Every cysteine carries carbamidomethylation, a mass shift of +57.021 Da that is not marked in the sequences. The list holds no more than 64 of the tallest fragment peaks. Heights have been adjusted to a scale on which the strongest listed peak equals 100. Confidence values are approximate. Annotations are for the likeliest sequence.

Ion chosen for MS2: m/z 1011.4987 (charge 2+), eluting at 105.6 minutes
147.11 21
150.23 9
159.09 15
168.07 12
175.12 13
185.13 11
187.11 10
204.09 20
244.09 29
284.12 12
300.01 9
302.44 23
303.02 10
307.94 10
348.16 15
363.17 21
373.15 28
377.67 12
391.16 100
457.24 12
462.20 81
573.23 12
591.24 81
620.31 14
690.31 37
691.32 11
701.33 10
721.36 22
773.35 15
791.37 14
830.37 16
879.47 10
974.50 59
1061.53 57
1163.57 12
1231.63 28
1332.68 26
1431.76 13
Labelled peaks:
147.11  y1
244.09  b2
348.16  int(FAE)
363.17  a3
373.15  b3-H2O
391.16  b3
457.24  y3
462.20  b4
573.23  b5-H2O
591.24  b5
620.31  y4
690.31  b6
721.36  y5
773.35  b7-H2O
791.37  b7
830.37  b8-H2O
974.50  y8
1061.53  y9
1231.63  y11
1332.68  y12
1431.76  y13
Peptide call: (fo)-NTFAEVTGLSPGVTYYFK (prob. 85%)
Modifications: formylation on the N-terminus; Calculated monoisotopic mass: 2020.9782 Da; Precursor mass error: +2.3 ppm; Intensity explained: 77%; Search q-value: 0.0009; Taxon: Homo sapiens; Residues whose order the peaks leave open: N1-T2, G8-L9, P11-V13, Y16-F17

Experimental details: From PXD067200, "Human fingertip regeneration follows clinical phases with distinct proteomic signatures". Derived from Homo sapiens. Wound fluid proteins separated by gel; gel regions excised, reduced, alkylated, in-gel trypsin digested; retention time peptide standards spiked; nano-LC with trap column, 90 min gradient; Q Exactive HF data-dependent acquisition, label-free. Conditions of this sample: material: wound fluid; clinical group: fingertip amputation wound; treatment: silicone finger cap. Proteins were proteolysed with trypsin. These spectra were measured on Q Exactive HF.